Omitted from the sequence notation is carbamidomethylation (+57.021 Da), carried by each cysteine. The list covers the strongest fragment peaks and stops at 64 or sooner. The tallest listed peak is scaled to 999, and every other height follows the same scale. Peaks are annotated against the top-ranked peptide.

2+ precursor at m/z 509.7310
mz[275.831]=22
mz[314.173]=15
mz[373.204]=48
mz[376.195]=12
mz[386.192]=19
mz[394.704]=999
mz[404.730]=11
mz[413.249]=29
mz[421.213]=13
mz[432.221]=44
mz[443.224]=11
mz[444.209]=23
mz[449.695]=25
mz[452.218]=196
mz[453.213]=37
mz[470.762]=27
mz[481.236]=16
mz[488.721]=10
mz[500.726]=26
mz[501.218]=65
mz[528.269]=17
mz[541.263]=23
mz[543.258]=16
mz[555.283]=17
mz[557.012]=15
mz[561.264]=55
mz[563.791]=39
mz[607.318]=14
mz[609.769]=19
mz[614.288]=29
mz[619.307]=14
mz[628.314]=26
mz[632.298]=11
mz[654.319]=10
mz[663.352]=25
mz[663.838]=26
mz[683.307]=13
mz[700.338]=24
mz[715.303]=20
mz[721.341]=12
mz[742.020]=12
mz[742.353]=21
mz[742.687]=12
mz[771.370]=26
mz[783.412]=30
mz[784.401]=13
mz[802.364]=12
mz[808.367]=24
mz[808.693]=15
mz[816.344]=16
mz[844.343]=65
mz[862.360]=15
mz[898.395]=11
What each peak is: 386.192 = y_7-NH3++; 394.704 = y_7++; 432.221 = y_4; 452.218 = y_8++; 500.726 = p-H2O++; 501.218 = p-NH3++; 543.258 = y_5-H2O; 561.264 = y_5; 700.338 = y_6-NH3; 715.303 = b_7; 771.370 = y_7-NH3; 844.343 = b_8
Plausible peptides:
1. DDAREGAER (99%)
Molecular formula: C38H63N15O18; Monoisotopic mass: 1017.4476 Da; Explained intensity: 66%; Cleavages seen: 6 of 8; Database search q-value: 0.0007; Source protein: histidine kinase (MXAN_0612, Q1DEP3); Residues: 535-543; Organism: Myxococcus xanthus; Observed mass: 1017.447 Da; Cleavage: one end was not made by the enzyme

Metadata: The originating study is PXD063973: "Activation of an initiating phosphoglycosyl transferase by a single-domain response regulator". Sample origin: Myxococcus xanthus DK 1622. Sample details: strain: DK1622 background; material: cells. enzyme=trypsin. Data were collected with HCD fragmentation on Orbitrap Exploris 480.